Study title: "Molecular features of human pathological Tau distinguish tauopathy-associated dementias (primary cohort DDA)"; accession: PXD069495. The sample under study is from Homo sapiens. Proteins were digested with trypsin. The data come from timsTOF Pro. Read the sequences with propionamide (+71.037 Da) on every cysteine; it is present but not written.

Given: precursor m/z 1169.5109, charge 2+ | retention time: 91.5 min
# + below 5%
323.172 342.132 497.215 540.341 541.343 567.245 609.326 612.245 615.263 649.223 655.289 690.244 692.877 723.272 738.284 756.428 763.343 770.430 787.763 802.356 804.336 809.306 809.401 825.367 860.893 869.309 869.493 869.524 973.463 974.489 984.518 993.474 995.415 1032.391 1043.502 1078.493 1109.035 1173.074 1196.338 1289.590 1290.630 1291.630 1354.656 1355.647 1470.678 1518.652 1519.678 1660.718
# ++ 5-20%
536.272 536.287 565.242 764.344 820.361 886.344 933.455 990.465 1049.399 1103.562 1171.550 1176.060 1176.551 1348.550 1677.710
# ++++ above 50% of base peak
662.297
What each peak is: 565.242 = y4+, 662.297 = y5+ +P, 763.343 = y6+ +T, 820.361 = y7+ +G, 933.455 = y8+ +I, 990.465 = y9+ +G, 1103.562 = y10+ +I, 723.272 = b6+, 886.344 = b7+ +Y, 1049.399 = b8+ +Y, 1348.550 = b11+ +GEI, 1518.652 = b13+ +GI, 802.356 = y7-H2O+, 869.309 = b7-NH3+, 1032.391 = b8-NH3+, 323.172 = internal PPQ, 497.215 = internal PPQC
Match: NYMDAQYYGEIGIGTPPQCF [very strong, 99%]
Calculated mass: 2337.0082 Da | Precursor mass error: -0.4 ppm | Matched intensity: 58% | Cleavages seen: 10 of 19 | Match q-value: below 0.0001 | Source protein: Cathepsin D (CTSD, P07339) | Residues: 73-92 | Organism: Homo sapiens | Neutral mass: 2337.007 Da | Cleavage: one end was not made by the enzyme | Residues whose order the peaks leave open: N1-Q6, G9-E10, P17-F20